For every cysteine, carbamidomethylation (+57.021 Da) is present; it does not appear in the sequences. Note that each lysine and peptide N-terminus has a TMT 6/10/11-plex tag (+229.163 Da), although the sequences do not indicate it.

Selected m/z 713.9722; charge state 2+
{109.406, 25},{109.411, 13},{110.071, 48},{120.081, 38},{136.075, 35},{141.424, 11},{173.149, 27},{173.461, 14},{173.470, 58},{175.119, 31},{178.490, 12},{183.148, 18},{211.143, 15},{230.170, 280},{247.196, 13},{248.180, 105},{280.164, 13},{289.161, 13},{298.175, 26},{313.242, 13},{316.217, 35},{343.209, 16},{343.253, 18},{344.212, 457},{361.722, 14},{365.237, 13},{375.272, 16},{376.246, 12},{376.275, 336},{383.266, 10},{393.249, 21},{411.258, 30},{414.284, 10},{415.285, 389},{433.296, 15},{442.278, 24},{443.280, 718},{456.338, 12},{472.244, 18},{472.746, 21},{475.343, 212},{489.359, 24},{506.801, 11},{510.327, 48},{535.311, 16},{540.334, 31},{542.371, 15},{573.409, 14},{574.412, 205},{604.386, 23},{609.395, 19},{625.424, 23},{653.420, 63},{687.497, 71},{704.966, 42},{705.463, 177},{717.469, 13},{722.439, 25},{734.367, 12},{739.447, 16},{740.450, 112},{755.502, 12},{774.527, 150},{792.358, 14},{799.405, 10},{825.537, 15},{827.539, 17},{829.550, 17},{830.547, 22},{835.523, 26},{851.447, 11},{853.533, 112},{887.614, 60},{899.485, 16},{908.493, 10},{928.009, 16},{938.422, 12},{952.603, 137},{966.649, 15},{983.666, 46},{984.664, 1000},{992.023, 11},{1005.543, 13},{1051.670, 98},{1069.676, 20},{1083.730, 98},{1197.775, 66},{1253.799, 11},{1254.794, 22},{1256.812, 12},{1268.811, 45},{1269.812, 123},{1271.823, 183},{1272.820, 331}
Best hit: NVPLSIVVK, 99%
Theoretical neutral mass: 1425.9325 Da
Mass error: -1.8 ppm
Matched intensity: 73%
Bonds covered: 8 of 8
Protein match: Vesicular-fusion protein SEC18 (CTHT_0006660, G0RYH0)
Position in protein: 269-277
Species: Chaetomium thermophilum
Measured neutral mass: 1425.930 Da
Order taken from the database: none
Assignments: 183.148 internal PL-CO, 211.143 internal PL, 230.170 tag ion, 280.164 internal PLS-H2O, 298.175 internal PLS, 316.217 a_1, 344.212 b_1, 376.275 y_1, 411.258 internal PLSI, 415.285 a_2, 443.280 b_2, 475.343 y_2, 510.327 internal PLSIV, 540.334 b_3, 542.371 y_8 2+, 574.412 y_3, 609.395 internal PLSIVV, 625.424 a_4, 653.420 b_4, 687.497 y_4, 704.966 p-H2O 2+, 705.463 p-NH3 2+, 722.439 b_5-H2O, 740.450 b_5, 774.527 y_5, 825.537 a_6, 835.523 b_6-H2O, 853.533 b_6, 887.614 y_6, 952.603 b_7, 966.649 y_7-H2O, 984.664 y_7, 1051.670 b_8, 1083.730 y_8

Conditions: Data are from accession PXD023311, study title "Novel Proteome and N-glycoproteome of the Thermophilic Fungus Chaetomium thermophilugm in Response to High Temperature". The sample was sourced from Thermochaetoides thermophila. The proteins underwent trypsin digestion. MS instrument: Q Exactive Plus | fragmentation: HCD.